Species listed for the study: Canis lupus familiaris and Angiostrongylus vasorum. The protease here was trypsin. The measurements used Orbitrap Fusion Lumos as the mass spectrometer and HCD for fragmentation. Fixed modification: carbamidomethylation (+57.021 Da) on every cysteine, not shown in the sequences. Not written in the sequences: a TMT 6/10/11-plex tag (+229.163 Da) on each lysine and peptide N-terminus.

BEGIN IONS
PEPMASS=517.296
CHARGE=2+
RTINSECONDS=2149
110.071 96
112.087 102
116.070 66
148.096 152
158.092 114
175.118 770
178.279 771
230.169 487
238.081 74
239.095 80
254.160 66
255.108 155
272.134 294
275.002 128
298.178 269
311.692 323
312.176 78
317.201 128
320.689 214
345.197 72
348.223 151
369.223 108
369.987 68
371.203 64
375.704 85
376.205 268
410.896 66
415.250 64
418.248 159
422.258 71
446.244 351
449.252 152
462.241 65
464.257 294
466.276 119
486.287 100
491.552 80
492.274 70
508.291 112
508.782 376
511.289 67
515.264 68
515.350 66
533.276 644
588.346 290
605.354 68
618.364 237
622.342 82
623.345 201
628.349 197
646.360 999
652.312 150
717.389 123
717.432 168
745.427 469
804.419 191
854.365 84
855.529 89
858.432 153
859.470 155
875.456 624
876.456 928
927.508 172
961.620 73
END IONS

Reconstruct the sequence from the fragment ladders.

Precursor record: m/z 517.296 | charge 2+ | neutral mass 1032.577 Da.

y ions, from the C-terminus, starting at water plus a proton (19.018):
y1 175.118: +156.100 = R
y? 588.346: +413.228 = an unresolved gap
y? 717.389: +129.043 = E
Going from the last y ion to the whole peptide (MH+): 316.20 = S with the terminal +229.16

b series, N-terminal end first, starting from the mass of a proton (1.007):
b1 317.201: +316.194 = S with the terminal +229.16
b2 446.244: +129.043 = E
b3 533.276: +87.032 = S
b4 646.360: +113.084 = L/I
b5 745.427: +99.067 = V
b6 859.470: +114.043 = N
Gap between the last b ion and the whole peptide (MH+, less water): 156.10 = R

The matching sequence is SESLVNR, which has a calculated mass of 1032.577 Da. Caveat: nothing in these steps tells L from I.

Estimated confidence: almost certain
Identified fragments: 175.118: y1, 588.346: y5, 717.389: y6, 317.201: b1, 446.244: b2, 533.276: b3, 646.360: b4, 745.427: b5, 859.470: b6, 158.092: y1-NH3, 272.134: y2-NH3, 371.203: y3-NH3, 515.264: b3-H2O, 628.349: b4-H2O, 418.248: a2, 618.364: a4, 717.432: a5, 508.291: p-H2O^2, 508.782: p-NH3^2, 112.087: immonium R-NH3, 230.169: cleaved tag